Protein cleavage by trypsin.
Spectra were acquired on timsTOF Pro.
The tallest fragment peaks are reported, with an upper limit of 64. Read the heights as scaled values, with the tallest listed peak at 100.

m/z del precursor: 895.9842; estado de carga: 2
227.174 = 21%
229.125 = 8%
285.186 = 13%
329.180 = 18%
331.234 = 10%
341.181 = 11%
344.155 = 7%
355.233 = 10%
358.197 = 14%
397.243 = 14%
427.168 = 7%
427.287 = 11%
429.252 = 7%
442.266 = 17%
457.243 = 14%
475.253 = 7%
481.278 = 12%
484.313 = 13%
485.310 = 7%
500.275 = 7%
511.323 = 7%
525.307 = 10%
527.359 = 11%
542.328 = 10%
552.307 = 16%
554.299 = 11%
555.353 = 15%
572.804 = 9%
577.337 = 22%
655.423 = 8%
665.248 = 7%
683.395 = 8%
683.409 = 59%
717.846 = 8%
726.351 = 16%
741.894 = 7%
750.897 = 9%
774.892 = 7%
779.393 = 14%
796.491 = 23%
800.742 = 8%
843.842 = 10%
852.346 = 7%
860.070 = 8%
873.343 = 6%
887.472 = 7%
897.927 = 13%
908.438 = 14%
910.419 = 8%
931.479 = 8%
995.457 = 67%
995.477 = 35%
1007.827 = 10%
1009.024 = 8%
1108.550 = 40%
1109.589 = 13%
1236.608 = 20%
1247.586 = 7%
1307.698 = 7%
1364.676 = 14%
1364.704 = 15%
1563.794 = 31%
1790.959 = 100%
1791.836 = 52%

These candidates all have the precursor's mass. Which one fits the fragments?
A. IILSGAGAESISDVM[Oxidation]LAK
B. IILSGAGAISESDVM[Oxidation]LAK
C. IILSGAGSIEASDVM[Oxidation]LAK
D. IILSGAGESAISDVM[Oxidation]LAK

B, that is, IILSGAGAISESDVM[Oxidation]LAK. b and y ions matched to peaks: 12 for A, 15 for B, 10 for C and 10 for D.

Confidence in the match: 0.99
Fragment matches:
331.234 y3
577.337 y5
779.393 y7
908.438 y8
995.477 y9
1108.550 y10
1236.608 y12
1364.676 y14
726.351 y15++
227.174 b2
427.287 b4
484.313 b5
555.353 b6
683.409 b8
796.491 b9
717.846 y15-NH3++
887.472 p-NH3++
1790.959 p
329.180 internal-LSGA